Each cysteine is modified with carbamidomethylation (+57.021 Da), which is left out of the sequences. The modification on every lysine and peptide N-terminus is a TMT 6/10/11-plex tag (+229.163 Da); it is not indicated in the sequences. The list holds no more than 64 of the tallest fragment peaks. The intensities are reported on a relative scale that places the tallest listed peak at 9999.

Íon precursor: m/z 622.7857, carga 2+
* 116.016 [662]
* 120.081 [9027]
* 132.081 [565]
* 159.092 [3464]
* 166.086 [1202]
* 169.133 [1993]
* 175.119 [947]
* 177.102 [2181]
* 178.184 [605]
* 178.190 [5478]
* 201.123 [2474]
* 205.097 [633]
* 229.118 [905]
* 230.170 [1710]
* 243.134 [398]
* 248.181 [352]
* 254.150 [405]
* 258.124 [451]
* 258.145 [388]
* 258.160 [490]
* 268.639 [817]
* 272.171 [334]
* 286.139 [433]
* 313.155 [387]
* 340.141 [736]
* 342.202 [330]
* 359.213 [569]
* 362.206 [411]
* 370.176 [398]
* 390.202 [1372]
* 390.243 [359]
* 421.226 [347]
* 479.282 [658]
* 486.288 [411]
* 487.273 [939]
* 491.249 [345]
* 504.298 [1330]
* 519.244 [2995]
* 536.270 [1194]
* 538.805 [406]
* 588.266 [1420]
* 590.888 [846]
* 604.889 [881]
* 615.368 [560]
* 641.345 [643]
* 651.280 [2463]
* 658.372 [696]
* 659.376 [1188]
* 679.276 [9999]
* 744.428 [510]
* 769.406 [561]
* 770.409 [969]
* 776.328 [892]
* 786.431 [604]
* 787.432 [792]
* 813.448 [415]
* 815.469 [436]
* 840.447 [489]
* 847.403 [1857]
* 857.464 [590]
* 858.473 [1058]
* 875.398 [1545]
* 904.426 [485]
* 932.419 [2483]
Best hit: CECPVGFF [high]
PTMs: only the fixed ones; Elemental formula: C53[13C]4H82N11[15N]O15S2; Error: -0.0 ppm; Share of listed intensity explained: 50%; Backbone bonds with an ion: 7 of 7; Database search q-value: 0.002; Organism: Homo sapiens; Neutral mass: 1243.557 Da; Specificity: one end was not made by the enzyme; Order not shown by the fragments: none
Peak labels: b3 679.276; Imm-F 120.081; b2 519.244; b6 932.419; a3 651.280; int(GF-CO) 177.102; a5 847.403; intact tag 230.170; b5 875.398; b1 390.202; y1 166.086; b4 776.328; int(GF) 205.097; a6 904.426; a1 362.206; int(PVG) 254.150; y3 370.176; y2 313.155; a2 491.249

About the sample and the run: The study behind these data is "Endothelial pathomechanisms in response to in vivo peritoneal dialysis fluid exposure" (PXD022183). This one is from Homo sapiens. The study examines how exposure to conventional glucose-based peritoneal dialysis fluid changes the proteome of peritoneal vascular endothelium. Omental arterioles were micro-dissected from biopsies of children on peritoneal dialysis and of age-matched controls with normal renal function, then compared by TMT multiplexed proteomics; a parallel in vitro endothelial cell model tested dialysis fluid with and without alanyl-glutamine. Peptides were generated by digestion with trypsin. The instrument was Q Exactive, and the fragmentation method was HCD.